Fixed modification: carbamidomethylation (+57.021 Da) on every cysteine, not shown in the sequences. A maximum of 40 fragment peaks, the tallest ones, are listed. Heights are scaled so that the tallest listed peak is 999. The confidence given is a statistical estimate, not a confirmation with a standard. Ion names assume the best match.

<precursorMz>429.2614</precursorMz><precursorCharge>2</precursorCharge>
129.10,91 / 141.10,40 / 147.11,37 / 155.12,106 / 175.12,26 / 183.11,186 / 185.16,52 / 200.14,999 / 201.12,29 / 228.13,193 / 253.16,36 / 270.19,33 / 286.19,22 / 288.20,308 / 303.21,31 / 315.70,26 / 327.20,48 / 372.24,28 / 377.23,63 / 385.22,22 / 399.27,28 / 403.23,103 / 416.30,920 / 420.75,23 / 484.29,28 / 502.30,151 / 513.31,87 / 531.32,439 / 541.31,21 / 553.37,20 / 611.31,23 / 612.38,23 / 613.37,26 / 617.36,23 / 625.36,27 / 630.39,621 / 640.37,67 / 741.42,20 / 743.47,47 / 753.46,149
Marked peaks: 129.10 = y1-H2O | 147.11 = y1 | 200.14 = a2 | 228.13 = b2 | 270.19 = internal-IR | 286.19 = y2-NH3 | 303.21 = y2 | 315.70 = y5++ | 327.20 = b3 | 372.24 = y6++ | 385.22 = internal-DIR | 399.27 = y3-NH3 | 416.30 = y3 | 420.75 = precursor-NH3++ | 484.29 = internal-VDIR | 513.31 = y4-H2O | 531.32 = y4 | 612.38 = y5-H2O | 613.37 = y5-NH3 | 630.39 = y5 | 743.47 = y6
Likeliest peptide: NLVDIRK (almost certain, 99%)
Formula: C37H68N12O11
Backbone bonds with an ion: 6 of 6
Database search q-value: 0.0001
Protein match: Sporulation domain protein (Fjoh_1633, A5FJF0)
Location: 111-117
Taxon: Flavobacterium johnsoniae

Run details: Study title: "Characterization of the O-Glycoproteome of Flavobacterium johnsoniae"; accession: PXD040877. The specimen is from Flavobacterium johnsoniae UW101. Conditions of this sample: strain: UW101; material: soluble fraction; extract: SDS-PAGE gel bands, trypsin digest. Cleavage enzyme: trypsin. Instrument | Orbitrap Fusion Lumos.